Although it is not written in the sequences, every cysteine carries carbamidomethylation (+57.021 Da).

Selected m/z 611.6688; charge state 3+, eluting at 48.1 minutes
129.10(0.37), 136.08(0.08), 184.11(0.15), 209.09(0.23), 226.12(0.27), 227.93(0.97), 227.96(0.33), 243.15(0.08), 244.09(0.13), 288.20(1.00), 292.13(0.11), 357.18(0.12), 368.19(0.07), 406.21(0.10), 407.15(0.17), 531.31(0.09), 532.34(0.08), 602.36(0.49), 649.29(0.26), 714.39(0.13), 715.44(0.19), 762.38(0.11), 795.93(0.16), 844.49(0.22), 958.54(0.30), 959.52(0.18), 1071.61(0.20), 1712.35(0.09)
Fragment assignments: 288.20 = y2 +IR, 602.36 = y5 +AKD, 715.44 = y6 +I, 844.49 = y7 +E, 958.54 = y8 +N, 1071.61 = y9 +L, 714.39 = y12(2+) +QDI, 795.93 = y13(2+) +Y, 243.15 = b2 +NK, 406.21 = b3 +Y, 649.29 = b5 +QD, 762.38 = b6 +I, 226.12 = b2-NH3, 244.09 = internal-QD, 292.13 = internal-YQ, 357.18 = internal-QDI, 407.15 = internal-YQD, 136.08 = Imm-Y
Top hit: NKYQDILNEIAKDIR [99%]
Chemical formula: C80H133N23O26
Precursor error: +2.9 ppm
Backbone bonds with an ion: 9 of 14
Precursor neutral mass: 1831.985 Da

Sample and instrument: Species listed for the study: Mus musculus and Heterocephalus glaber. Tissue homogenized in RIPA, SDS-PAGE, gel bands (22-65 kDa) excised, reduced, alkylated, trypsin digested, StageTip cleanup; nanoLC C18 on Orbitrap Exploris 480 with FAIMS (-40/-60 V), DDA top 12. Conditions of this sample: extract: in-gel tryptic digest. Enzyme: trypsin. Spectra were acquired by HCD fragmentation; the instrument was Orbitrap Exploris 480.